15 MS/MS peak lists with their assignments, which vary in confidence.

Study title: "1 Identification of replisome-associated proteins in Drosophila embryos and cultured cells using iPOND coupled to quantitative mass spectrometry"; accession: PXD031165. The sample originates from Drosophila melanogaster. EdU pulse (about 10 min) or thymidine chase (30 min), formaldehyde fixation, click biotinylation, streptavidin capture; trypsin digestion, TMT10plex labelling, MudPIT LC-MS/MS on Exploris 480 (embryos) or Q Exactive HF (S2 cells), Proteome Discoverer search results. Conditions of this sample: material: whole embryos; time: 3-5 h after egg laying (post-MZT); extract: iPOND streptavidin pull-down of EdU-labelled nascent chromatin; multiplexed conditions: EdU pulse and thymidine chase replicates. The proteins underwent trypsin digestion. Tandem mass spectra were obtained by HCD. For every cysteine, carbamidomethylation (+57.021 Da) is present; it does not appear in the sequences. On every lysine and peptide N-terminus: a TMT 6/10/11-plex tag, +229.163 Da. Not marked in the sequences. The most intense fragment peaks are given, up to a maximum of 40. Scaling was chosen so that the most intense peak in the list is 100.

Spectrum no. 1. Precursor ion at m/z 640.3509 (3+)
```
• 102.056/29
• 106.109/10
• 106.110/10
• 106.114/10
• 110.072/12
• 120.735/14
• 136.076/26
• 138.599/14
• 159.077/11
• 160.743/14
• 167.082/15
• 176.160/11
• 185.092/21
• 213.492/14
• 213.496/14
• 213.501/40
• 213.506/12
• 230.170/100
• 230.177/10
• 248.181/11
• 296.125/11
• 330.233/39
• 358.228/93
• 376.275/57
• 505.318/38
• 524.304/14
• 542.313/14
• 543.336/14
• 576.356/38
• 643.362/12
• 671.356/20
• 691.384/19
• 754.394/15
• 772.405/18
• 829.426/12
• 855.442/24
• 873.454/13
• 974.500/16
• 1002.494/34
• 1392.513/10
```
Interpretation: QPSETTEILDAEK
Confidence: 0.99
Bonds covered: 10 of 12; Protein: tRNA-dihydrouridine(47) synthase [NAD(P)(+)] (Dus3, Q8MRT5); Species: Drosophila melanogaster; Residues the ladder does not order: P2-S3
Fragment assignments: 102.056 -> immonium E, 167.082 -> int. PS-H2O, 185.092 -> int. PS, 230.170 -> cleaved tag, 330.233 -> a1, 358.228 -> b1, 376.275 -> y1, 505.318 -> y2, 524.304 -> b3-H2O, 542.313 -> b3, 576.356 -> y3, 643.362 -> a4, 671.356 -> b4, 691.384 -> y4, 754.394 -> b5-H2O, 772.405 -> b5, 855.442 -> b6-H2O, 873.454 -> b6, 974.500 -> a7, 1002.494 -> b7

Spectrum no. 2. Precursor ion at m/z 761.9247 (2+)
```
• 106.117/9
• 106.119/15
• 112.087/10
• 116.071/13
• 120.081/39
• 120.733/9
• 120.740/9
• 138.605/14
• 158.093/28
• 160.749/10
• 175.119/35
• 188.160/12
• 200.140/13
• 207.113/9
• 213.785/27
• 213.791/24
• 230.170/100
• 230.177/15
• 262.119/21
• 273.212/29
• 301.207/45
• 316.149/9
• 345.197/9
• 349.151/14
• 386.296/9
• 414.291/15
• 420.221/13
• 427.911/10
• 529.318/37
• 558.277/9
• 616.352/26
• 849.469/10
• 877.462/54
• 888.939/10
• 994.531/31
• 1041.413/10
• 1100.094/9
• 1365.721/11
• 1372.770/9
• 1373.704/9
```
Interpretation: AIDSFNIITSGR
Confidence: 0.99
Bonds covered: 7 of 11; Protein: GH01043p (Dmel\CG8064, Q9VE98); Species: Drosophila melanogaster; Residues the ladder does not order: F5-N6, T9-G11
Fragment assignments: 112.087 -> immonium R-NH3, 120.081 -> immonium F, 158.093 -> y1-NH3, 175.119 -> y1, 230.170 -> cleaved tag, 262.119 -> int. FN, 273.212 -> a1, 301.207 -> b1, 316.149 -> int. IDS, 349.151 -> int. SFN, 386.296 -> a2, 414.291 -> b2, 420.221 -> y4, 529.318 -> b3, 616.352 -> b4, 849.469 -> a6, 877.462 -> b6, 994.531 -> y9

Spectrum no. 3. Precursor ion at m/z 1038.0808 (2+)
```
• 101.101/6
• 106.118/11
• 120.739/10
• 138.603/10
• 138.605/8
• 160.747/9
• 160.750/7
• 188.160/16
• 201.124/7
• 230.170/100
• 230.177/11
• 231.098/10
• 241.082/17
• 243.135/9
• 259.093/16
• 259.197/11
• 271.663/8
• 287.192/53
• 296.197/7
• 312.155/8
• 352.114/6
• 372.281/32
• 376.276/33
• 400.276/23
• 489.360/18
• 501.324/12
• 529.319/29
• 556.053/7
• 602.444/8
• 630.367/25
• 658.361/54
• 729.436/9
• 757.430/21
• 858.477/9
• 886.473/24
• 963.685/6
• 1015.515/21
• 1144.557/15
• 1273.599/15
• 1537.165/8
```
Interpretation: GIEEVEEEELSLLK
Confidence: 0.99
Bonds covered: 12 of 13; Protein: RNA cytidine acetyltransferase (l(1)G0020, Q9W3C1); Species: Drosophila melanogaster; Residues the ladder does not order: L10-S11
Fragment assignments: 201.124 -> int. LS, 230.170 -> cleaved tag, 231.098 -> int. EE-CO, 241.082 -> int. EE-H2O, 243.135 -> int. IE, 259.093 -> int. EE, 259.197 -> a1, 287.192 -> b1, 372.281 -> a2, 376.276 -> y1, 400.276 -> b2, 489.360 -> y2, 501.324 -> a3, 529.319 -> b3, 602.444 -> y3, 630.367 -> a4, 658.361 -> b4, 729.436 -> a5, 757.430 -> b5, 858.477 -> a6, 886.473 -> b6, 1015.515 -> b7, 1144.557 -> b8, 1273.599 -> b9

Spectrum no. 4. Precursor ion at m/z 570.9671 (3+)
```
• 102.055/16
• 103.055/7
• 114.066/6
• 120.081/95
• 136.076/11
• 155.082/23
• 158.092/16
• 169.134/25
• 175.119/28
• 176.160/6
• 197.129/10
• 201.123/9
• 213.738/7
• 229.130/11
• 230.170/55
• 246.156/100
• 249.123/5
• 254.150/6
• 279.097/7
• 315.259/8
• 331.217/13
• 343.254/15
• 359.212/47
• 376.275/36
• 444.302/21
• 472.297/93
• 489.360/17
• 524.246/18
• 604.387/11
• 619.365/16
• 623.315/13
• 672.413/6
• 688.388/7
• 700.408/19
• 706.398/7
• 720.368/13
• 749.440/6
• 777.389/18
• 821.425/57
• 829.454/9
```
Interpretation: ELFSDIGPVYDAR
Confidence: 0.99
Bonds covered: 11 of 12; Residues the ladder does not order: Y10-D11
Fragment assignments: 102.055 -> immonium E, 120.081 -> immonium F, 136.076 -> immonium Y, 155.082 -> int. GP, 158.092 -> y1-NH3, 169.134 -> int. PV-CO, 175.119 -> y1, 197.129 -> int. PV, 229.130 -> y2-NH3, 230.170 -> cleaved tag, 246.156 -> y2, 254.150 -> int. GPV, 279.097 -> int. YD, 331.217 -> a1, 359.212 -> b1, 444.302 -> a2, 472.297 -> b2, 524.246 -> y4, 619.365 -> b3, 623.315 -> y5, 688.388 -> b4-H2O, 706.398 -> b4, 720.368 -> y6, 777.389 -> y7, 821.425 -> b5

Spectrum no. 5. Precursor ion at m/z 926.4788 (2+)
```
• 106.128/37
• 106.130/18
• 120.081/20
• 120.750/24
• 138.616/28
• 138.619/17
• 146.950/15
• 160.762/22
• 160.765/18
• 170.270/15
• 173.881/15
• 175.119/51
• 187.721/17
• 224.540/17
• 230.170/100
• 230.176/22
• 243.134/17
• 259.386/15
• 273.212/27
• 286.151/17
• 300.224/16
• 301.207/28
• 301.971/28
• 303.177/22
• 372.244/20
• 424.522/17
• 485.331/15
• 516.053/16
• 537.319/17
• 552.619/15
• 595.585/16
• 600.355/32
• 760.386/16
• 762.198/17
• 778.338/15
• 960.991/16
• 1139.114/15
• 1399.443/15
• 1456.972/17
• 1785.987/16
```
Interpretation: AALDCVELFATEQR
Confidence: 0.99
Bonds covered: 7 of 13; Protein: Paired amphipathic helix protein Sin3a (Sin3A, A0A0B4K765); Species: Drosophila melanogaster; Residues the ladder does not order: V6-E12
Fragment assignments: 120.081 -> immonium F, 175.119 -> y1, 230.170 -> cleaved tag, 273.212 -> a1, 286.151 -> y2-NH3, 301.207 -> b1, 303.177 -> y2, 372.244 -> b2, 485.331 -> b3, 600.355 -> b4, 760.386 -> b5

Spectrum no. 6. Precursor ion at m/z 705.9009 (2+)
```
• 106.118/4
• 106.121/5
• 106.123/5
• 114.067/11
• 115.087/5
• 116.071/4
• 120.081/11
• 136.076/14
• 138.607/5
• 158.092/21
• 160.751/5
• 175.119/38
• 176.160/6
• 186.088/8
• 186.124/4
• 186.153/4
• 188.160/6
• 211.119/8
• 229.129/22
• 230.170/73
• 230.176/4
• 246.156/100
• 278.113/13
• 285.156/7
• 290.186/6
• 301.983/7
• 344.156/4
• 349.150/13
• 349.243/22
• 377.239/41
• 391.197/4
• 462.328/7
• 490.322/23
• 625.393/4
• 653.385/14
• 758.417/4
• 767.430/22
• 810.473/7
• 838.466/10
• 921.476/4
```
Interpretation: FIYNAVLDAR
Confidence: 0.99
Bonds covered: 7 of 9; Protein: Xaa-Pro dipeptidase (Dip-C, Q9VG79); Species: Drosophila melanogaster; Residues the ladder does not order: V6-D8
Fragment assignments: 120.081 -> immonium F, 136.076 -> immonium Y, 158.092 -> y1-NH3, 175.119 -> y1, 186.088 -> int. NA, 229.129 -> y2-NH3, 230.170 -> cleaved tag, 246.156 -> y2, 278.113 -> int. YN, 285.156 -> int. NAV, 344.156 -> y3-NH3, 349.150 -> int. YNA, 349.243 -> a1, 377.239 -> b1, 391.197 -> int. IYN, 462.328 -> a2, 490.322 -> b2, 625.393 -> a3, 653.385 -> b3, 758.417 -> y7, 767.430 -> b4, 810.473 -> a5, 838.466 -> b5, 921.476 -> y8

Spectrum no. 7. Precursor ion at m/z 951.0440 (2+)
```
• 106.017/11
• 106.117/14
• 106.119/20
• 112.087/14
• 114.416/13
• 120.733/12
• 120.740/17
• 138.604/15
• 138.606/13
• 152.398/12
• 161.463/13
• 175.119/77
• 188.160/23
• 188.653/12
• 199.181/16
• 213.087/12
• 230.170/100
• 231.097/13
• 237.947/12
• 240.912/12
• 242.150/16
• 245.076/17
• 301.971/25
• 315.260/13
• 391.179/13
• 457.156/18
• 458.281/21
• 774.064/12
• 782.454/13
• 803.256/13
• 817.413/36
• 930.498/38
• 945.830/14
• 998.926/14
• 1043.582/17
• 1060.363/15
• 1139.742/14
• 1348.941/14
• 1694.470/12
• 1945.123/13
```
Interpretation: LDETELLLLQLTDR
Confidence: 0.90
Bonds covered: 5 of 13; Protein: HECT-type E3 ubiquitin transferase (HUWE1, X2JF73); Species: Drosophila melanogaster; Residues the ladder does not order: L1-D2, E3-E5, L8-D13
Fragment assignments: 112.087 -> immonium R-NH3, 175.119 -> y1, 230.170 -> cleaved tag, 315.260 -> a1, 458.281 -> b2, 817.413 -> b5, 930.498 -> b6, 1043.582 -> b7

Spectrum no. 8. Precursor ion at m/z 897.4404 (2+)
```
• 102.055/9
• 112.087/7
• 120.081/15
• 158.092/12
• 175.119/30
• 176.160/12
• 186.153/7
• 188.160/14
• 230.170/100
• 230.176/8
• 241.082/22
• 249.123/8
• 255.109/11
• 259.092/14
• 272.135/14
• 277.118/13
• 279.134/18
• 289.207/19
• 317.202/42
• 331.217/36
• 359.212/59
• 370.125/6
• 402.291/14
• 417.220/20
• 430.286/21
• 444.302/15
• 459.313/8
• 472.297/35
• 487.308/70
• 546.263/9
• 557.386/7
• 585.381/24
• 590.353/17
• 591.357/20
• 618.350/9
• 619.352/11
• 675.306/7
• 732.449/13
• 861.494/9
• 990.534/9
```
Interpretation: ELLFEEEEEGANR
Confidence: 0.99
Bonds covered: 10 of 12; Protein: Claspin (Claspin, Q8IRB5); Species: Drosophila melanogaster; Residues the ladder does not order: G10-N12
Fragment assignments: 102.055 -> immonium E, 112.087 -> immonium R-NH3, 120.081 -> immonium F, 158.092 -> y1-NH3, 175.119 -> y1, 230.170 -> cleaved tag, 272.135 -> y2-NH3, 331.217 -> a1, 359.212 -> b1, 417.220 -> y4, 444.302 -> a2, 472.297 -> b2, 546.263 -> y5, 557.386 -> a3, 585.381 -> b3, 675.306 -> y6, 732.449 -> b4, 861.494 -> b5, 990.534 -> b6

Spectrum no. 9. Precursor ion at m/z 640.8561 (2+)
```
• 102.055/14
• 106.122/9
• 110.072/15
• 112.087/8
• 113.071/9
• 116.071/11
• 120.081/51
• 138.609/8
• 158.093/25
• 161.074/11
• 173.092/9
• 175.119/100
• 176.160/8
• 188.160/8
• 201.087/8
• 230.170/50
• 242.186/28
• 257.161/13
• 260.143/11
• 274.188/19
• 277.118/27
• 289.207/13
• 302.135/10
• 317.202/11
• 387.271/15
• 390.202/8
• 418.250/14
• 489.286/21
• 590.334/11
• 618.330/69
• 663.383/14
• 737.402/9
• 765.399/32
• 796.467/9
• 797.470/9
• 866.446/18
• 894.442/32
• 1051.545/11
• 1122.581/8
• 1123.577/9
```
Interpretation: STAEFEIVR
Confidence: 0.99
Bonds covered: 8 of 8; Protein: Actin-related protein 1 (Arp1, P45889); Species: Drosophila melanogaster; Residues the ladder does not order: none
Fragment assignments: 102.055 -> immonium E, 112.087 -> immonium R-NH3, 120.081 -> immonium F, 158.093 -> y1-NH3, 173.092 -> int. TA, 175.119 -> y1, 201.087 -> int. AE, 230.170 -> cleaved tag, 257.161 -> y2-NH3, 274.188 -> y2, 277.118 -> int. EF, 289.207 -> a1, 302.135 -> int. TAE, 317.202 -> b1, 387.271 -> y3, 390.202 -> int. FEI, 418.250 -> b2, 489.286 -> b3, 590.334 -> a4, 618.330 -> b4, 663.383 -> y5, 737.402 -> a5, 765.399 -> b5, 866.446 -> a6, 894.442 -> b6

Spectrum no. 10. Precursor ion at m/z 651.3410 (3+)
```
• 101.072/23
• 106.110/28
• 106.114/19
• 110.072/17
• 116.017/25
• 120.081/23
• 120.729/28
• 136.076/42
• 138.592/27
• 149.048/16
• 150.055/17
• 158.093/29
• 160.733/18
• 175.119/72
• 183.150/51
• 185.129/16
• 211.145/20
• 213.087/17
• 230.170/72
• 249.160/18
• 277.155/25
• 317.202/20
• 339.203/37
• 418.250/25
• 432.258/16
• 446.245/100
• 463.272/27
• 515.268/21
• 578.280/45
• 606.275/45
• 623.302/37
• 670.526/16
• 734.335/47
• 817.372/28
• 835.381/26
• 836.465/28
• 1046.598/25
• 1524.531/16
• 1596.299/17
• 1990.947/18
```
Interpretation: SECQTAPIQYLASVR
Confidence: 0.99
Bonds covered: 9 of 14; Protein: DNA polymerase alpha catalytic subunit (PolA1, P26019); Species: Drosophila melanogaster; Residues the ladder does not order: P7-I8, Q9-L11, A12-V14
Fragment assignments: 101.072 -> immonium Q, 136.076 -> immonium Y, 158.093 -> y1-NH3, 175.119 -> y1, 183.150 -> int. PI-CO, 185.129 -> int. LA, 211.145 -> int. PI, 230.170 -> cleaved tag, 249.160 -> int. YL-CO, 277.155 -> int. YL, 317.202 -> b1, 339.203 -> int. PIQ, 418.250 -> a2, 432.258 -> y4, 446.245 -> b2, 578.280 -> a3, 606.275 -> b3, 734.335 -> b4, 817.372 -> b5-H2O, 835.381 -> b5, 836.465 -> y7, 1046.598 -> y9

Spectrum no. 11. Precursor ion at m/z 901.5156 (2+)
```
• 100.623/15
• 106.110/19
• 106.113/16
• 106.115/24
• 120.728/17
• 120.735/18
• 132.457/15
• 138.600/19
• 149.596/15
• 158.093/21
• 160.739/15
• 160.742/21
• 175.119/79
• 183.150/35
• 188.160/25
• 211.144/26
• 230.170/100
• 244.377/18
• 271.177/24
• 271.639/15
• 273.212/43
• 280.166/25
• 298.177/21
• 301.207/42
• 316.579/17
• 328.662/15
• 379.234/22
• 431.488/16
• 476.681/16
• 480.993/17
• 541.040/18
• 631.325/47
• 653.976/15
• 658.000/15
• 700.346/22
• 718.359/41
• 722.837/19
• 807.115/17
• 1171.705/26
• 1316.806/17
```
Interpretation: AASGDSLSTVPLSVIR
Confidence: 0.90
Bonds covered: 4 of 15; Residues the ladder does not order: A2-D5, L7-I15
Fragment assignments: 158.093 -> y1-NH3, 175.119 -> y1, 230.170 -> cleaved tag, 271.177 -> y2-NH3, 273.212 -> a1, 280.166 -> int. TVP-H2O, 298.177 -> int. TVP, 301.207 -> b1, 631.325 -> b5, 700.346 -> b6-H2O, 718.359 -> b6, 1171.705 -> y11

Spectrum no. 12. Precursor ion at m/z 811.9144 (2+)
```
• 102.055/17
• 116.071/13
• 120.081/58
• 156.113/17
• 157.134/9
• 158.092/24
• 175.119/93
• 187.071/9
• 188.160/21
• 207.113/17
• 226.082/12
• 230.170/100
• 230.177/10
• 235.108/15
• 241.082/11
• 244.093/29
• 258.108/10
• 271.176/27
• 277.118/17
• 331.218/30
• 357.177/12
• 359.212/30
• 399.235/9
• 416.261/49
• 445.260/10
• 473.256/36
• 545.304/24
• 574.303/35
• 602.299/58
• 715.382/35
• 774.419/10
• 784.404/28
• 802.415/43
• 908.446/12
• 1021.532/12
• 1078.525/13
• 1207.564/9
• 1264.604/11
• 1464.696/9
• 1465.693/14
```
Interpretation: ENELSFEEGAIR
Confidence: 0.99
Bonds covered: 8 of 11; Residues the ladder does not order: F6-E7, G9-I11
Fragment assignments: 102.055 -> immonium E, 120.081 -> immonium F, 158.092 -> y1-NH3, 175.119 -> y1, 187.071 -> int. EG, 207.113 -> int. SF-CO, 226.082 -> int. NE-H2O, 230.170 -> cleaved tag, 235.108 -> int. SF, 244.093 -> int. NE, 258.108 -> int. EGA, 271.176 -> y2-NH3, 277.118 -> int. FE, 331.218 -> a1, 357.177 -> int. NEL, 359.212 -> b1, 399.235 -> y4-NH3, 416.261 -> y4, 445.260 -> a2, 473.256 -> b2, 545.304 -> y5, 574.303 -> a3, 602.299 -> b3, 715.382 -> b4, 774.419 -> a5, 784.404 -> b5-H2O, 802.415 -> b5, 908.446 -> y8, 1021.532 -> y9, 1078.525 -> b7, 1207.564 -> b8

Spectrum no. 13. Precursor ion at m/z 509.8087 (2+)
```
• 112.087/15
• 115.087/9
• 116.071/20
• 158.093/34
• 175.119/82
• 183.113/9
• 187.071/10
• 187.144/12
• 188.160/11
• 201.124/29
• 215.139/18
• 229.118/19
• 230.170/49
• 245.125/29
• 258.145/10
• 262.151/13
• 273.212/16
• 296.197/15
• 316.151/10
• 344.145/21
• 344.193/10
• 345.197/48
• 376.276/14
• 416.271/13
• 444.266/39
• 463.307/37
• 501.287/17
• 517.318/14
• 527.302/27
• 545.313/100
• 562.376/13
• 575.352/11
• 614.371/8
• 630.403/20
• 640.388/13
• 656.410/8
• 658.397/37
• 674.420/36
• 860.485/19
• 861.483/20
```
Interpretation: DVTLVSR
Confidence: 0.99
Bonds covered: 6 of 6; Protein: Integrator complex subunit 3 (IntS3, Q7PLS8); Species: Drosophila melanogaster; Residues the ladder does not order: none
Fragment assignments: 112.087 -> immonium R-NH3, 158.093 -> y1-NH3, 175.119 -> y1, 183.113 -> int. VT-H2O, 187.144 -> int. TL-CO, 201.124 -> int. VT, 215.139 -> int. TL, 230.170 -> cleaved tag, 245.125 -> y2-NH3, 262.151 -> y2, 344.193 -> y3-NH3, 345.197 -> b1, 416.271 -> a2, 444.266 -> b2, 517.318 -> a3, 527.302 -> b3-H2O, 545.313 -> b3, 575.352 -> y5, 630.403 -> a4, 640.388 -> b4-H2O, 656.410 -> y6-H2O, 658.397 -> b4, 674.420 -> y6

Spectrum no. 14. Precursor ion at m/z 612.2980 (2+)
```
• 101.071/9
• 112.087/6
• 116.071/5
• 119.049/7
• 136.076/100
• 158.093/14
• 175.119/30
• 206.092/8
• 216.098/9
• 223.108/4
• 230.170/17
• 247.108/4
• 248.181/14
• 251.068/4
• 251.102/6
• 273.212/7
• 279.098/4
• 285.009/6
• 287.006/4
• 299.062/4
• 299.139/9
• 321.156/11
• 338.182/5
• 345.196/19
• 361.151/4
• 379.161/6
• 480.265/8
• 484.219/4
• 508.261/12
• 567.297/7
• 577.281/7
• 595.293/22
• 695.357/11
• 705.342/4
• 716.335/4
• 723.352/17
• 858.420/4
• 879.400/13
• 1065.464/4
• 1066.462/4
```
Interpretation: DYSQYYR
Confidence: 0.99
Bonds covered: 6 of 6; Protein: Keratin, type I cytoskeletal 17 (KRT17, Q04695); Species: Homo sapiens; Residues the ladder does not order: none
Fragment assignments: 101.071 -> immonium Q, 112.087 -> immonium R-NH3, 136.076 -> immonium Y, 158.093 -> y1-NH3, 175.119 -> y1, 216.098 -> int. SQ, 223.108 -> int. YS-CO, 230.170 -> cleaved tag, 251.102 -> int. YS, 321.156 -> y2-NH3, 338.182 -> y2, 345.196 -> b1, 361.151 -> int. YSQ-H2O, 379.161 -> int. YSQ, 480.265 -> a2, 484.219 -> y3-NH3, 508.261 -> b2, 567.297 -> a3, 577.281 -> b3-H2O, 595.293 -> b3, 695.357 -> a4, 705.342 -> b4-H2O, 716.335 -> y5, 723.352 -> b4, 879.400 -> y6

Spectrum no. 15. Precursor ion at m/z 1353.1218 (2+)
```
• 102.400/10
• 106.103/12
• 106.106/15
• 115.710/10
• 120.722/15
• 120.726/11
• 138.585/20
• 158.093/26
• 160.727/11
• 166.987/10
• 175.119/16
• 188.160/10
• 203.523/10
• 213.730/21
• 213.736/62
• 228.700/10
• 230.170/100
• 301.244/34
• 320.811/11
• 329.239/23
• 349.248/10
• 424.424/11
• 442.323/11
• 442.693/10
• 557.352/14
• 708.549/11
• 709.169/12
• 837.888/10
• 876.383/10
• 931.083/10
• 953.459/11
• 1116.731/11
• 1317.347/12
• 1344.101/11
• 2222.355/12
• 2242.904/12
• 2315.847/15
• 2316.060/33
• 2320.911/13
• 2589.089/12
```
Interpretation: VLDGDDTNDGVGVDLDDESQGAGGR
Confidence: 0.60
Fragment assignments: 158.093 -> y1-NH3, 175.119 -> y1, 230.170 -> cleaved tag, 301.244 -> a1, 329.239 -> b1, 442.323 -> b2, 557.352 -> b3, 876.383 -> y9